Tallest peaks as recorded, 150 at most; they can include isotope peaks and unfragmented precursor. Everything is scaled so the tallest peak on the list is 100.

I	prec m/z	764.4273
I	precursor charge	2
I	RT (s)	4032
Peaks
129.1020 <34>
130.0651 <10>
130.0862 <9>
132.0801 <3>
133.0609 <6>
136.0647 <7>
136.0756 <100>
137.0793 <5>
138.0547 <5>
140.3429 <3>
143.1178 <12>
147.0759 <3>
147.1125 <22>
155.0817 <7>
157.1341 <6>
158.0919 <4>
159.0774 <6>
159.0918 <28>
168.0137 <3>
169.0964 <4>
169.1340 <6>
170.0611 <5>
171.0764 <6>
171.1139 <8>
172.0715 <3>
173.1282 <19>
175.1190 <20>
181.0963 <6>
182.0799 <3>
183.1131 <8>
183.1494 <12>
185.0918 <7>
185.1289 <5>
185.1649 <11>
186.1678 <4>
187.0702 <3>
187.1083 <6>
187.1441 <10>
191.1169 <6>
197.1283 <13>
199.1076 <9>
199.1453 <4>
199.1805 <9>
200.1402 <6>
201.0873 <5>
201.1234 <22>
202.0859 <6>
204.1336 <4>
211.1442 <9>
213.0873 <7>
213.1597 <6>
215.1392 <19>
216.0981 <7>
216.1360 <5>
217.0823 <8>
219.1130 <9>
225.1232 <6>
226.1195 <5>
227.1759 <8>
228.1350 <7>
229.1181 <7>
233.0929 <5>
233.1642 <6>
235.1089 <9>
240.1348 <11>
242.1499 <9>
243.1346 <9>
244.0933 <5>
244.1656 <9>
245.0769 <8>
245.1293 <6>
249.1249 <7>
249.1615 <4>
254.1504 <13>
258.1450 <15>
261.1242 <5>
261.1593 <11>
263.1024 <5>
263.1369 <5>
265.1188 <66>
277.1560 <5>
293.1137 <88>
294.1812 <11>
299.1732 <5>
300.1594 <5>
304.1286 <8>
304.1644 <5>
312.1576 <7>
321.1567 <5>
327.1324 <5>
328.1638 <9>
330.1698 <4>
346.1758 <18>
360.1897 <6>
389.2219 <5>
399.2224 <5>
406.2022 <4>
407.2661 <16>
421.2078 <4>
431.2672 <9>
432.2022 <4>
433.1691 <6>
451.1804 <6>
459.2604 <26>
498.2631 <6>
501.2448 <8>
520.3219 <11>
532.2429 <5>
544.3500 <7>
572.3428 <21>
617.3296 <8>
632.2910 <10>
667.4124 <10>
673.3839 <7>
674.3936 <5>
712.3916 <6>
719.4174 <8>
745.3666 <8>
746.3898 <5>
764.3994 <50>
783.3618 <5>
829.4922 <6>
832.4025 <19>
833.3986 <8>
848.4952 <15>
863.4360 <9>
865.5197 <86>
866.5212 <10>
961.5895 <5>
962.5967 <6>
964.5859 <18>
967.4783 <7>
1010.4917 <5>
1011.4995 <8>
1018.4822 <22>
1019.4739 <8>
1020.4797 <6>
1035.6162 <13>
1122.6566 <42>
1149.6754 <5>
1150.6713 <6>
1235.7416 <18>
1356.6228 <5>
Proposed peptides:
#1 YEISAVPTFLLFK | very high
Modifications: none
Chemical formula: C76H114N14O19
Calculated monoisotopic mass: 1526.8385 Da
Precursor error: +1.0 ppm
Share of listed intensity explained: 43%
Backbone bonds with an ion: 9 of 12
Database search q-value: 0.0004
Precursor neutral mass: 1526.840 Da
Order not shown by the fragments: Y1-E2, P7-T8, F9-L10
Peaks accounted for: y1 (147.1125) | y2 (294.1812) | y3 (407.2661) | y5 (667.4124) | y7 (865.5197) | y8 (964.5859) | y9 (1035.6162) | y10 (1122.6566) | y11 (1235.7416) | b2 (293.1137) | y1-H2O (129.1020) | y1-NH3 (130.0862) | y2-NH3 (277.1560) | y7-NH3 (848.4952) | a2 (265.1188) | int(SAV-H2O) (240.1348) | int(SAV) (258.1450) | int(PTF-H2O) (328.1638) | int(PTF) (346.1758) | int(PTFL) (459.2604) | int(PTFLL) (572.3428) | int(PTFLLF) (719.4174) | Y immonium (136.0756) | Y immonium 13C (137.0793) | y7 13C (866.5212)

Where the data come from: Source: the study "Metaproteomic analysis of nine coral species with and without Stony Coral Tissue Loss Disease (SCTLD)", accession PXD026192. Metaproteomic survey of the coral holobiont in nine reef-building coral species sampled as apparently healthy colonies or colonies with Stony Coral Tissue Loss Disease (SCTLD), to find molecular traits of disease progression shared across species. The runs here cover six species. Recorded for this sample: organism: Meandrina meandrites; material: coral nubbin (tissue with skeleton). The proteins underwent trypsin digestion. Measurements were performed with Orbitrap Fusion Lumos as the instrument.